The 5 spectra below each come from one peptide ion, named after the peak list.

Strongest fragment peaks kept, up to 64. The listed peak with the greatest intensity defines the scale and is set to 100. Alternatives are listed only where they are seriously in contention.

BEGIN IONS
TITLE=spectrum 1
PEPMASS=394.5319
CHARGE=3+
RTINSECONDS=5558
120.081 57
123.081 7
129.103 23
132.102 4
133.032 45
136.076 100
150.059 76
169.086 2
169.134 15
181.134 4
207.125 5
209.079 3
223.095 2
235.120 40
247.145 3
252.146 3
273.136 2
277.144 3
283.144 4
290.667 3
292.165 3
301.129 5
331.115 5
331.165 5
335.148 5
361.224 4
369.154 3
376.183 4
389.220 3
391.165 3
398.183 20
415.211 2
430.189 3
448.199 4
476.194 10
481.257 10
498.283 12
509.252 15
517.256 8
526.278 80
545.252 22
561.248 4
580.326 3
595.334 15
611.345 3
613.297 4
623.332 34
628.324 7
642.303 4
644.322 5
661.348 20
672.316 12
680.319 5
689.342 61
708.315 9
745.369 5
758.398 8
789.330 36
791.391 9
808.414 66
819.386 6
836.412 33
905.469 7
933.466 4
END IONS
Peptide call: KYPHYFPVM (99%)
What each peak is:
y1: 150.059
b2: 292.165
b3: 389.220
b4: 526.278
b5: 689.342
b6: 836.412
b7: 933.466
b4-NH3: 509.252
b5-NH3: 672.316
b6-NH3: 819.386
a3: 361.224
a4: 498.283
a5: 661.348
a6: 808.414
a7: 905.469
PH-CO internal: 207.125
PH internal: 235.120
HY-CO internal: 273.136
HY internal: 301.129
YPH internal: 398.183
HYF internal: 448.199
PHYF internal: 545.252
YPHY internal: 561.248
PHYFP internal: 642.303
immonium F: 120.081
immonium Y: 136.076

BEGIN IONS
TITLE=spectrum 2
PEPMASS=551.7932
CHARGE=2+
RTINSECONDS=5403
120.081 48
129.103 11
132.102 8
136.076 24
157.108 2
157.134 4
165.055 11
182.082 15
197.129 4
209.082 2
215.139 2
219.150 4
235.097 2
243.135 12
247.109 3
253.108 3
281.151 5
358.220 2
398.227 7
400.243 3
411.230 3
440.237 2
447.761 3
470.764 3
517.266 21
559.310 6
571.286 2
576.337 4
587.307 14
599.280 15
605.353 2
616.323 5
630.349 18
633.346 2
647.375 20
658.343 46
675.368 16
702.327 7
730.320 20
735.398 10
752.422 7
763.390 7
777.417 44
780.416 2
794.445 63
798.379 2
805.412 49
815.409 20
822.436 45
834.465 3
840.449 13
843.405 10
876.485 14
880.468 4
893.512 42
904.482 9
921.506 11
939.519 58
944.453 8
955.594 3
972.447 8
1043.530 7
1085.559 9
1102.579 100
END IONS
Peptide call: RSRGFAFVY (99%)
What each peak is:
y1: 182.082
y2: 281.151
b3: 400.243
b6: 675.368
b7: 822.436
b8: 921.506
b4-NH3: 440.237
b5-NH3: 587.307
b6-NH3: 658.343
b7-NH3: 805.412
b8-NH3: 904.482
a6: 647.375
a7: 794.445
a8: 893.512
parent: 1102.579
immonium F: 120.081
immonium Y: 136.076

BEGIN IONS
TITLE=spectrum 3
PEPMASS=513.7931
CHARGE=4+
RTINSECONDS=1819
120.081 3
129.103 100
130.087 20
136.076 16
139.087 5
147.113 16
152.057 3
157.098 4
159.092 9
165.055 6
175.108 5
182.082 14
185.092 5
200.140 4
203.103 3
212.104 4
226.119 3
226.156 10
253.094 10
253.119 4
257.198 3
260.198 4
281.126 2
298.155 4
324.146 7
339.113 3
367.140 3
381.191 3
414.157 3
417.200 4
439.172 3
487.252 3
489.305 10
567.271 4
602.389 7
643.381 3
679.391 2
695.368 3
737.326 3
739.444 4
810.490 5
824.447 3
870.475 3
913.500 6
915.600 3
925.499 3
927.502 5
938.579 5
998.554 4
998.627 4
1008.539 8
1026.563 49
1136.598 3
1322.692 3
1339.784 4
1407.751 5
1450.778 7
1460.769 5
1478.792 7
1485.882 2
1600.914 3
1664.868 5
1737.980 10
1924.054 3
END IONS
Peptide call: KWHDKQYKKAHLGTALK (99%)
What each peak is:
y1: 147.113
y2: 260.198
y5: 489.305
y6: 602.389
y7: 739.444
y8: 810.490
y9: 938.579
y12++: 679.391
y13: 1485.882
y14: 1600.914
y15: 1737.980
y16: 1924.054
b4: 567.271
b5: 695.368
b11: 1450.778
y1-H2O: 129.103
y1-NH3: 130.087
y12-H2O: 1339.784
b2-NH3: 298.155
HDK internal: 381.191
WHD internal: 439.172
immonium Y: 136.076
immonium W: 159.092

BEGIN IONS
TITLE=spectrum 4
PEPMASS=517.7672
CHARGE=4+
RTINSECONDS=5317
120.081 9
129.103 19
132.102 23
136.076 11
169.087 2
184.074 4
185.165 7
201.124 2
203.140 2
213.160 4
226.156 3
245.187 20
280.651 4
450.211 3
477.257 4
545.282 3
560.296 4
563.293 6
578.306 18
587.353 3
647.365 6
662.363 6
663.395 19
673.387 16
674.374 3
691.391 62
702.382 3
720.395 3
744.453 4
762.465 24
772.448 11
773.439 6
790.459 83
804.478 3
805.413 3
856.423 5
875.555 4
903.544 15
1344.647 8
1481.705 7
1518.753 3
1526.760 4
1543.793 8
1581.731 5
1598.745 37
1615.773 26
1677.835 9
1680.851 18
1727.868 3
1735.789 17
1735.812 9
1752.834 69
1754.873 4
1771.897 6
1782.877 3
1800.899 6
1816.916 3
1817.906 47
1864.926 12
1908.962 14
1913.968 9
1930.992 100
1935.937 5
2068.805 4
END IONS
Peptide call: HPRYNWRENLDRDIAL (90%)
What each peak is:
y1: 132.102
y2: 203.140
y5: 587.353
y6: 702.382
y13: 1677.835
y15: 1930.992
b11: 1481.705
b13: 1752.834
y14-NH3: 1816.916
y15-NH3: 1913.968
b13-NH3: 1735.812
immonium Y: 136.076
Probable co-eluting peptide: KPNHTLVLL/2 at m/z 517.82, with b2 226.156, y2 245.187, b4 477.257, b5 578.306, b6 691.391, b7 790.459, b8 903.544

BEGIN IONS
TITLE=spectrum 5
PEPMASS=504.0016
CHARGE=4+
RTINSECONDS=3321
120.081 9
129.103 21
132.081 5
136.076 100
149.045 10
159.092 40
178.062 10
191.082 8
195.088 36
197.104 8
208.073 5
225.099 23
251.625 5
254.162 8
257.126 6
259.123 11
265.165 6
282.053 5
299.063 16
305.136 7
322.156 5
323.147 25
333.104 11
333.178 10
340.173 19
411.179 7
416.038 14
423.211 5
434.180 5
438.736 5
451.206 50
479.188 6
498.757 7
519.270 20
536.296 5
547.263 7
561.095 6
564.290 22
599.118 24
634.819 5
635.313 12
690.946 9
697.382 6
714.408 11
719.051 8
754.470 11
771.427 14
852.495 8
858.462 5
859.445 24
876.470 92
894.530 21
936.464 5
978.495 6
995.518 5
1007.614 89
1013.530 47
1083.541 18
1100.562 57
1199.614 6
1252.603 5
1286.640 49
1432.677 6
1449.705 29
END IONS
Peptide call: GHQQLYWSHPRKFGQGS (98%)
What each peak is:
y8: 876.470
y8++: 438.736
y9: 1013.530
y10: 1100.562
y11: 1286.640
y12: 1449.705
y16++: 978.495
b2: 195.088
b3: 323.147
b4: 451.206
b5: 564.290
y8-H2O: 858.462
y8-NH3: 859.445
y9-H2O: 995.518
y9-NH3++: 498.757
y10-NH3: 1083.541
y11-H2O++: 634.819
y11-NH3++: 635.313
y12-NH3: 1432.677
b3-H2O: 305.136
b4-NH3: 434.180
b5-NH3: 547.263
a4: 423.211
a5: 536.296
SH-CO internal: 197.104
SH internal: 225.099
PR internal: 254.162
QQ internal: 257.126
WSH internal: 411.179
PRKFGQ internal: 714.408
immonium F: 120.081
immonium Y: 136.076
immonium W: 159.092

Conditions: The sample was taken from Homo sapiens. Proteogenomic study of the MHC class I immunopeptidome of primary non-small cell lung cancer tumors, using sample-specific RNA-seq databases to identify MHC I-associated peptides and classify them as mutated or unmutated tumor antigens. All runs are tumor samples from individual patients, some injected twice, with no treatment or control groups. Prep note: protease digestion skipped. Source instrument: orbitrap.